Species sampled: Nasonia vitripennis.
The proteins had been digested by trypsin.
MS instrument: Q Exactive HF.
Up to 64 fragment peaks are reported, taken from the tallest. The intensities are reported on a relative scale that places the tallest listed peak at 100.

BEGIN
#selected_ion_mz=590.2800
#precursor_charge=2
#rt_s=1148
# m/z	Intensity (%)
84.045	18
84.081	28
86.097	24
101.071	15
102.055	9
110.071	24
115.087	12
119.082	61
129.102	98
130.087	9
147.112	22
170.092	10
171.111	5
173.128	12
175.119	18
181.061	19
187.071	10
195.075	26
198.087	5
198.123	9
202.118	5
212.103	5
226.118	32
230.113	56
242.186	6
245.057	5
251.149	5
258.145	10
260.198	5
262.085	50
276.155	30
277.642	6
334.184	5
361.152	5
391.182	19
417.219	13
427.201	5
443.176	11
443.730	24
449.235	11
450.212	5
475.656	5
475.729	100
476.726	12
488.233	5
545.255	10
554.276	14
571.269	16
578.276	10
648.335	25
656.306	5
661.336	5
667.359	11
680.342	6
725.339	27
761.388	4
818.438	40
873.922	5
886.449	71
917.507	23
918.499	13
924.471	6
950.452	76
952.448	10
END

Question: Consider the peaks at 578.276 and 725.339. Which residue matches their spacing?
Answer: The step is 147.063; phenylalanine (F) has residue mass 147.068 and matches it.

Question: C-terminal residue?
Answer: Arginine, written R.

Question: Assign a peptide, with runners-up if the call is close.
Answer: {"TQPQFQQM(ox)R": 0.99}

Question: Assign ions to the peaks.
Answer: 84.045 imm. Q-NH3, 101.071 imm. Q, 175.119 y1, 202.118 a2, 212.103 b2-H2O, 230.113 b2, 427.201 y6^2, 443.730 y7-CH4SO^2, 450.212 y3, 475.729 y7^2, 578.276 y4, 661.336 y5-CH4SO, 725.339 y5, 886.449 y7-CH4SO, 950.452 y7
Probable second peptide in the scan: NM(ox)VGIAQTGSGK (2+), giving 147.112 y1, 262.085 b2, 361.152 b3, 449.235 y5, 648.335 y7, 818.438 y9, 917.507 y10